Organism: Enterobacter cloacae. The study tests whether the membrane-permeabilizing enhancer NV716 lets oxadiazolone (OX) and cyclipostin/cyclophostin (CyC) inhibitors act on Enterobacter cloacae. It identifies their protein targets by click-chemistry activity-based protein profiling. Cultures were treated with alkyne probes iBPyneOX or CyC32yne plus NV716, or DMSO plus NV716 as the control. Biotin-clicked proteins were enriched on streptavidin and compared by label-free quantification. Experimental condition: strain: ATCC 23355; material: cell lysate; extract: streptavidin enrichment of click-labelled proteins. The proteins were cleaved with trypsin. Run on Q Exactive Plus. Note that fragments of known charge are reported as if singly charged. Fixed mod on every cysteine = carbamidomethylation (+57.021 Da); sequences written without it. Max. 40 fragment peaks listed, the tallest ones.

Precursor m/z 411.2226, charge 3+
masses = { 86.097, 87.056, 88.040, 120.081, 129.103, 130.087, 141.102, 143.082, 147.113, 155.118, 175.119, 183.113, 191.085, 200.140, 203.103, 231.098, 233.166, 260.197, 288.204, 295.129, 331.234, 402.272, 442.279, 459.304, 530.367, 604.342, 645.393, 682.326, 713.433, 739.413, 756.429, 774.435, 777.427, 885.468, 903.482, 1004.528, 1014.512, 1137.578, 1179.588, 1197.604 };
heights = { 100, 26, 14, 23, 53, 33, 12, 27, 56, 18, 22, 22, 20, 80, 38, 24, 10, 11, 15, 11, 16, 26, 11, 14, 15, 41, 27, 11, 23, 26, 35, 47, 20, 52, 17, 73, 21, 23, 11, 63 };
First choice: NLTEEDKAAIK (confidence 0.99)
Chemical formula: C52H90N14O20; Intensity explained: 65%; Bond coverage: 9 of 10; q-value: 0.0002; Species: Enterobacter cloacae; Residues whose order the peaks leave open: N1-L2
Fragment assignments:
- immonium L/I, 86.097
- a2+, 200.140
- y9+, 1004.528
- y1+, 147.113
- y1-H2O+, 129.103
- y8-H2O+, 885.468
- y7+, 774.435
- TE-CO internal, 203.103
- y7-H2O+, 756.429
- y1-NH3+, 130.087
- AA internal, 143.082
- y6+, 645.393
- y4+, 402.272
- a1+, 87.056
- TE internal, 231.098
- y8+, 903.482
- y3+, 331.234
- y5+, 530.367
- immonium D, 88.040
- y2+, 260.197